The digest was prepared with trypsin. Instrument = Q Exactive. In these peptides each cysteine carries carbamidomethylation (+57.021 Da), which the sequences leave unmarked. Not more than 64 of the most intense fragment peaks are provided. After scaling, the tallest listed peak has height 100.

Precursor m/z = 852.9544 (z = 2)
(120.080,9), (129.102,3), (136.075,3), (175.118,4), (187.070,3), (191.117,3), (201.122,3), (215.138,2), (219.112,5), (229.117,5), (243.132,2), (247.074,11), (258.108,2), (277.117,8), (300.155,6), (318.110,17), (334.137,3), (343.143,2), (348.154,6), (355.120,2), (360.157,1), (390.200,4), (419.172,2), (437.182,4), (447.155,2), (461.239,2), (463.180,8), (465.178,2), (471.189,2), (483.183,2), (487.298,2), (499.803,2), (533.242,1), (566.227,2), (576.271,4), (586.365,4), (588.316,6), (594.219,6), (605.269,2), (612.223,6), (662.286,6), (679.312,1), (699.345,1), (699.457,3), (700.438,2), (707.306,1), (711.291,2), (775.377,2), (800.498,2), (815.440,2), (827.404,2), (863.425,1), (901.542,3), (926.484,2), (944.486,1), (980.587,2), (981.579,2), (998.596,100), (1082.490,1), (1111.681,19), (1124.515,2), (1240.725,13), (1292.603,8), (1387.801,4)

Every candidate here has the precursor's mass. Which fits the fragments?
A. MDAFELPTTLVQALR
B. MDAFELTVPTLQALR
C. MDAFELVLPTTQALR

The answer is A, MDAFELPTTLVQALR. Matched b and y fragment ions: 16 for A, 12 for B and 12 for C.

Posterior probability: 0.99
Peak annotations: 998.596 is y9+ | 1111.681 is y10+ | 318.110 is b3+ | 1240.725 is y11+ | 247.074 is b2+ | 120.080 is immonium F | 277.117 is internal FE | 463.180 is internal DAFE | 300.155 is internal PTT | 348.154 is internal AFE | 594.219 is b5+ | 219.112 is internal AF | 175.118 is y1+ | 437.182 is a4+ | 1387.801 is y12+ | 586.365 is y5+ | 390.200 is internal FEL | 901.542 is y8+ | 334.137 is internal DAF | 191.117 is internal AF-CO | 699.457 is y6+ | 187.070 is internal DA | 981.579 is y9-NH3+ | 243.132 is internal EL | 800.498 is y7+ | 465.178 is b4+ | 499.803 is y9++ | 980.587 is y9-H2O+ | 215.138 is internal TL | 566.227 is a5+ | 487.298 is y4+ | 461.239 is internal AFEL | 707.306 is b6+ | 679.312 is a6+